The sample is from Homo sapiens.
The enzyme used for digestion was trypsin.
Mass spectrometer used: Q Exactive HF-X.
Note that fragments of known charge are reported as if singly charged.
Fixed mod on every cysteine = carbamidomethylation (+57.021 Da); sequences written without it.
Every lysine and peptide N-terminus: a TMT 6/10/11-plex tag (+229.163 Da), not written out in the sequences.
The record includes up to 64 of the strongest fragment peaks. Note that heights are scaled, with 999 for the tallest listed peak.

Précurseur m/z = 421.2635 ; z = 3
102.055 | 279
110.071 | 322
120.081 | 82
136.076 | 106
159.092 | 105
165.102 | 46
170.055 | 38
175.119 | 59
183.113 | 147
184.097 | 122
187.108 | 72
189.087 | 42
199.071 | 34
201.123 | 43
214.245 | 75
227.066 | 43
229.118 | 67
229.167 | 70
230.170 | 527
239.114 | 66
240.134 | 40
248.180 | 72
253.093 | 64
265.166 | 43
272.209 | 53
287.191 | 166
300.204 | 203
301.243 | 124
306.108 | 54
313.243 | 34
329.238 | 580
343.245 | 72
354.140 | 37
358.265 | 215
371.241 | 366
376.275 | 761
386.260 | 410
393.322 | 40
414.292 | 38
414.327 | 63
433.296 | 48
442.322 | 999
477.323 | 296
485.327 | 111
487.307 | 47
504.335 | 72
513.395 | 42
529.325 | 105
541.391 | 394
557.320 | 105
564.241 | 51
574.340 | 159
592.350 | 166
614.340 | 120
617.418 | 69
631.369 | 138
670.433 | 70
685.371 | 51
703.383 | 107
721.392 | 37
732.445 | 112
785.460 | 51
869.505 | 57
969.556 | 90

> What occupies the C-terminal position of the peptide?
Lysine, i.e. K.

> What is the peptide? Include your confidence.
VLVEDTK
How sure: 99%
Next best: none close

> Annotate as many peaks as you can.
b2 at 442.322 | y1 at 376.275 | b1 at 329.238 | cleaved tag at 230.170 | b3 at 541.391 | y2 at 477.323 | immonium E at 102.055 | y1-H2O at 358.265 | y3 at 592.350 | y3-H2O at 574.340 | a1 at 301.243 | y4-H2O at 703.383 | b4 at 670.433 | int. VE at 229.118 | a2 at 414.327 | b5 at 785.460 | int. VE-CO at 201.123 | a3 at 513.395 | y4 at 721.392

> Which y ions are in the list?
y1, y2, y3 and y4.